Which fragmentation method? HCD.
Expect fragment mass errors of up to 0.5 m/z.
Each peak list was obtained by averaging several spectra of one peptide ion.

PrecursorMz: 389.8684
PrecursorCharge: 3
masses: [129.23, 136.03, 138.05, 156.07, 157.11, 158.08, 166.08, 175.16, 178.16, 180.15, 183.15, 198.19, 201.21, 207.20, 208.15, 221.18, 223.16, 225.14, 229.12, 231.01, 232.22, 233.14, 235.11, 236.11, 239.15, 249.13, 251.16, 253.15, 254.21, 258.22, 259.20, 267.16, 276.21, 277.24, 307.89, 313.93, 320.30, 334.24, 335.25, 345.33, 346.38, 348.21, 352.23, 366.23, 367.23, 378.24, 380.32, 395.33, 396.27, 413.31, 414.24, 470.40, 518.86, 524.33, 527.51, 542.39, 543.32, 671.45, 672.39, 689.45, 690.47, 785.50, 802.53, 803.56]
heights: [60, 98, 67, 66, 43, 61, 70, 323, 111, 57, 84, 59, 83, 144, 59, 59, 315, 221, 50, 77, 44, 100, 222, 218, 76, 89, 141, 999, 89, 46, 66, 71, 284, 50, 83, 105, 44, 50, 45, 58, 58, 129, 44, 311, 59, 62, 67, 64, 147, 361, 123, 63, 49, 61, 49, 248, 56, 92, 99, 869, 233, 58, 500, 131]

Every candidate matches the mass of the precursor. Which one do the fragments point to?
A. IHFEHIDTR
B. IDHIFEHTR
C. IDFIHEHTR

B - IDHIFEHTR. In terms of matched b and y ions, the counts are 4 for A, 15 for B and 11 for C.

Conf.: high, 99%
Assignments:
- 175.16: y1+
- 276.21: y2+
- 413.31: y3+
- 207.20: y3++
- 542.39: y4+
- 689.45: y5+
- 345.33: y5++
- 802.53: y6+
- 470.40: y7++
- 229.12: b2+
- 366.23: b3+
- 313.93: b5++
- 378.24: b6++
- 258.22: y2-H2O+
- 259.20: y2-NH3+
- 395.33: y3-H2O+
- 396.27: y3-NH3+
- 524.33: y4-H2O+
- 672.39: y5-NH3+
- 785.50: y6-NH3+
- 348.21: b3-H2O+
- 201.21: a2+
- 367.23: b3+ iso1
- 414.24: y3+ iso1
- 543.32: y4+ iso1
- 690.47: y5+ iso1
- 803.56: y6+ iso1